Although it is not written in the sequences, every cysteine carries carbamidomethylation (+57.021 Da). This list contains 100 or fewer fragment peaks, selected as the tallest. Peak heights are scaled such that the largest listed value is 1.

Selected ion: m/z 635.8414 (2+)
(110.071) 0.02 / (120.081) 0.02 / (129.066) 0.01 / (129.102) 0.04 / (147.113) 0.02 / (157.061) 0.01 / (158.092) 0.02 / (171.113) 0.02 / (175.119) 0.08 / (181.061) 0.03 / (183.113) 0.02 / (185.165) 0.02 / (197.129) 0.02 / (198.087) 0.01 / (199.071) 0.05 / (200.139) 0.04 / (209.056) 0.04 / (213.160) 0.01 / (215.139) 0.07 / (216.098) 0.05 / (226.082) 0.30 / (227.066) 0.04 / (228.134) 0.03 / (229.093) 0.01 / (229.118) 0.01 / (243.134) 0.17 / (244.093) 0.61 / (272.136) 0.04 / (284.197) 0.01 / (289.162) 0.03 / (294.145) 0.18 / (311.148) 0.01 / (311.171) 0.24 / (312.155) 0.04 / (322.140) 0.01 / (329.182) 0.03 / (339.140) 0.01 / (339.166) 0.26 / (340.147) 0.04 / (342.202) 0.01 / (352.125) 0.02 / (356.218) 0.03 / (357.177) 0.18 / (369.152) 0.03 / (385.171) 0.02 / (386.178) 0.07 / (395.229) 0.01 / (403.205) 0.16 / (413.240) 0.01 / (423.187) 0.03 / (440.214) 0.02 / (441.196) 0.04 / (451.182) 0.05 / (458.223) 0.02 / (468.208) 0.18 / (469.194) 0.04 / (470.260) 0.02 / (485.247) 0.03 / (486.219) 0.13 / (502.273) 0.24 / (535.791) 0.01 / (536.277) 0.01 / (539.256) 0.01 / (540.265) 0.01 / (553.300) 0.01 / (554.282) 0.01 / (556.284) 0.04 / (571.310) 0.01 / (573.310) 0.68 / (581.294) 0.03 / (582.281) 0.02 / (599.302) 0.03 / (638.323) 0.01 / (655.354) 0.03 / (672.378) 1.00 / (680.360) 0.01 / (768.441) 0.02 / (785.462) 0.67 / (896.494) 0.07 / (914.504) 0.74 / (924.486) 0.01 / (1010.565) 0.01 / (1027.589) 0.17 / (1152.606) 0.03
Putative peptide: ENIEIVAVNNR, 99%
Elemental formula: C53H91N17O19; Calculated monoisotopic mass: 1269.6677 Da; Mass error: +0.4 ppm; Neutral mass: 1269.668 Da
Identified fragments: 158.092 [y1-NH3]; 171.113 [int. VA]; 175.119 [y1]; 185.165 [int. IV-CO]; 200.139 [int. NI-CO]; 213.160 [int. IV]; 215.139 [int. IE-CO]; 216.098 [a2]; 226.082 [b2-H2O]; 227.066 [b2-NH3]; 228.134 [int. NI]; 229.093 [int. NN]; 243.134 [int. IE]; 244.093 [b2]; 272.136 [y2-NH3]; 284.197 [int. IVA]; 289.162 [y2]; 329.182 [a3]; 339.166 [b3-H2O]; 340.147 [b3-NH3]; 342.202 [int. EIV]; 356.218 [int. IEI]; 357.177 [b3]; 386.178 [y3-NH3]; 403.205 [y3]; 413.240 [int. EIVA]; 458.223 [a4]; 468.208 [b4-H2O]; 469.194 [b4-NH3]; 470.260 [int. NIEI]; 485.247 [y4-NH3]; 486.219 [b4]; 502.273 [y4]; 556.284 [y5-NH3]; 571.310 [a5]; 573.310 [y5]; 581.294 [b5-H2O]; 582.281 [b5-NH3]; 599.302 [b5]; 655.354 [y6-NH3]; 672.378 [y6]; 680.360 [b6-H2O]; 768.441 [y7-NH3]; 785.462 [y7]; 896.494 [y8-H2O]; 914.504 [y8]; 1010.565 [y9-NH3]; 1027.589 [y9]

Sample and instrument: The protease here was trypsin. Fragmentation: HCD; instrument: Orbitrap Exploris 480.